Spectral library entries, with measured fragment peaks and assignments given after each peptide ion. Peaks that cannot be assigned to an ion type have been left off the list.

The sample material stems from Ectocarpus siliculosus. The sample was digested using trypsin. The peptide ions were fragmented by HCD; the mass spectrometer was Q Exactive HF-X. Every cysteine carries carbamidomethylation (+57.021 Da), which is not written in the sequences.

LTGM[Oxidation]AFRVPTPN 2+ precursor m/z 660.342
120.08[0.189] = immonium F
133.06[0.044] = y1+
187.14[0.148] = a2+
197.13[0.042] = b2-H2O+
199.11[0.033] = internal PT
205.06[0.033] = internal GM[Oxidation]
213.09[0.087] = y2-NH3+
215.14[0.102] = b2+
230.11[1.000] = y2+
244.16[0.031] = a3+
254.15[0.059] = b3-H2O+
428.21[0.049] = y4+
683.38[0.045] = y6+
793.40[0.038] = b7+
830.45[0.070] = y7+
864.47[0.042] = a8+
892.47[0.055] = b8+
901.49[0.091] = y8+
1026.58[0.067] = b10-CH4SO+
1041.54[0.052] = y10-CH4SO+
1062.57[0.039] = a10+
1090.57[0.125] = b10+
1105.55[0.064] = y10+
Chance of being right: 0.99

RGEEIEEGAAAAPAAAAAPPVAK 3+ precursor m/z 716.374
169.10[0.266] = internal AP
214.12[0.027] = internal AAA
218.15[0.051] = y2+
240.13[0.320] = internal AAP
294.18[0.063] = internal PPV
311.17[0.191] = internal AAAP
365.22[0.077] = internal APPV
382.21[0.124] = internal PAAAA
414.27[0.073] = y4+
422.20[0.053] = b7++
425.25[0.029] = y10-NH3++
441.70[0.026] = b8-H2O++
450.71[0.241] = b8++
453.25[0.117] = internal PAAAAA
477.22[0.050] = b9-H2O++
482.28[0.260] = y11++
486.23[0.523] = b9++
511.32[1.000] = y5+
517.80[0.025] = y12++
521.74[0.400] = b10++
557.26[0.156] = b11++
582.36[0.274] = y6+
585.30[0.068] = b5+
592.78[0.064] = b12++
641.31[0.031] = b13++
653.40[0.281] = y7+
714.34[0.080] = b6+
724.44[0.273] = y8+
795.47[0.261] = y9+
843.39[0.073] = b7+
866.51[0.142] = y10+
882.39[0.053] = b8-H2O+
900.40[0.263] = b8+
943.44[0.030] = a9+
953.44[0.046] = b9-H2O+
963.56[0.764] = y11+
971.44[0.390] = b9+
1014.48[0.029] = a10+
1034.60[0.066] = y12+
1042.48[0.287] = b10+
1085.51[0.079] = a11+
1113.52[0.291] = b11+
1156.56[0.259] = a12+
1184.56[0.776] = b12+
Chance of being right: 0.99

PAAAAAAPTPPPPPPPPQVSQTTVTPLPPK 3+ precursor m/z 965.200
240.13[0.345] = b3+
244.17[0.141] = y2+
285.16[0.104] = internal AAAA
311.17[0.339] = b4+
341.22[0.871] = y3+
354.21[0.103] = a5+
382.21[0.379] = b5+
453.25[0.676] = b6+
496.29[0.122] = a7+
524.28[0.720] = b7+
551.36[0.159] = y5+
652.41[0.146] = y6+
704.37[0.399] = b9-H2O+
722.39[0.458] = b9+
795.45[0.403] = y15++
843.97[0.546] = y16++
892.50[1.000] = y17++
916.49[0.105] = b11+
941.03[0.448] = y18++
989.56[0.635] = y19++
1013.55[0.168] = b12+
1038.08[0.149] = y20++
1086.61[0.247] = y21++
1110.60[0.146] = b13+
1168.66[0.203] = y11+
1189.64[0.119] = b14-H2O+
1207.65[0.111] = b14+
1492.84[0.364] = y14+
1589.90[0.629] = y15+
1686.94[0.447] = y16+
1784.01[0.259] = y17+
1881.06[0.131] = y18+
Chance of being right: 0.99